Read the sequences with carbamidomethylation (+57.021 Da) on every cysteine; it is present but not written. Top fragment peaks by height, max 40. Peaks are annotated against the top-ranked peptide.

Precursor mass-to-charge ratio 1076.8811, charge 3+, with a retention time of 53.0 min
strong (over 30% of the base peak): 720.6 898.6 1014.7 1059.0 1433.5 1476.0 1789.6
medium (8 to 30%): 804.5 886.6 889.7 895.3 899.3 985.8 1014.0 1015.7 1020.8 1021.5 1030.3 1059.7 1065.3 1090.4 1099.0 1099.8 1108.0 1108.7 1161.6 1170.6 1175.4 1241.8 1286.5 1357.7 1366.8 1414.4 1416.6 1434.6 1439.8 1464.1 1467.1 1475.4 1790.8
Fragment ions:
y14^2	720.6
y7	804.5
b17-H2O^2	886.6
b17^2	895.3
y18^2	898.6
y9	1014.7
y9+i	1015.7
b20-H2O^2	1020.8
b20^2	1030.3
b21^2	1059.0
y22^2 or b22-H2O^2	1099.0
b22^2	1108.0
y11	1170.6
b10	1175.4
y12	1241.8
y26-H2O^2	1357.7
y26^2	1366.8
b13-NH3	1416.6
b13	1433.5
b13+i	1434.6
y14	1439.8
b29-H2O^2	1476.0
b17	1789.6
b17+i	1790.8
Proposed sequence: NGIVIEQDYE[Methyl]NGSPTGTPTAGVPITDLTINK 30% / NGIVIE[Methyl]QDYENGSPTGTPTAGVPITDLTINK 5% / other 65%
Precursor neutral mass: 3227.621 Da

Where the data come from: Sample species: Verticillium longisporum. Sample conditions: strain: Vl43; material: culture supernatant (exoproteome); medium: simulated xylem medium; time: 4 days in test medium after 4 days pre-culture. The proteins underwent trypsin digestion. The instrument in this experiment was LTQ Orbitrap Velos; ions were fragmented by CID. Fragment tolerance: 0.5 m/z.